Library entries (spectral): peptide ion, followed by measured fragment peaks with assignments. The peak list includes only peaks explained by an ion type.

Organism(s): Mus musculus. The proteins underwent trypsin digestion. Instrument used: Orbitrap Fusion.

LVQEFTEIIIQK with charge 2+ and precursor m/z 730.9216
185.164 999 a2
213.158 569 b2
258.144 503 y2-NH3
388.256 377 y3
501.340 651 y4
615.838 420 y10-H2O²⁺
844.511 677 y7
1120.618 434 y9
1186.660 899 b10
1248.689 419 y10
Confidence: 99%